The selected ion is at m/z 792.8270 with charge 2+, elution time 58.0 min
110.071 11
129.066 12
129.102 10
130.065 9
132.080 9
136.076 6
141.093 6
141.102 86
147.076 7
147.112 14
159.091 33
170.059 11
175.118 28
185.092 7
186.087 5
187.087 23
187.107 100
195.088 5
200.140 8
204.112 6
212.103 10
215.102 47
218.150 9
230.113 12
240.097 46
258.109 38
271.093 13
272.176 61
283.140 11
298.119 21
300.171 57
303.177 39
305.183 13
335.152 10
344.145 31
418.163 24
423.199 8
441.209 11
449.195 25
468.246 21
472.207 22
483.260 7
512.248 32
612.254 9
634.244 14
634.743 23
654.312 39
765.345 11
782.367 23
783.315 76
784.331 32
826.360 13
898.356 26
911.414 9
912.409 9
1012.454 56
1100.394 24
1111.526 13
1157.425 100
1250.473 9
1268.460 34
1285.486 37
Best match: LWQGSDDGNYNC[+57.0215]R
Match confidence: firm, 99%
Formula: C65H93N21O24S; Calculated monoisotopic mass: 1583.6423 Da; Precursor error: -1.8 ppm; Matched intensity: 39%; Measured neutral mass: 1583.639 Da; Residues the ladder does not order: L1-W2, S5-D6, G8-N9
Assignments:
136.076 immonium Y
159.091 immonium W
175.118 y1
272.176 a2
300.171 b2
335.152 y2
449.195 y3
612.254 y4
634.244 y11-18^2
634.743 y11-17^2
783.315 y6
784.331 b7-18
898.356 y7
1100.394 y9
1157.425 y10
1268.460 y11-17
1285.486 y11
Likely interfering peptide: DVEQVTEQGEYSAK, 2+, precursor 791.87. Ions: y1 147.112, b2 215.102, y2 218.150, y3 305.183, b3 344.145, y4 468.246, b4 472.207, y6 654.312, y7 782.367, y8 911.414, y9 1012.454, y10 1111.526

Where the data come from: Source organism: Glycine max. Conditions of this sample: material: leaf; setting: growth chamber, vermiculite; time: 28 days after planting. The protease here was trypsin. Data were collected on Q Exactive HF.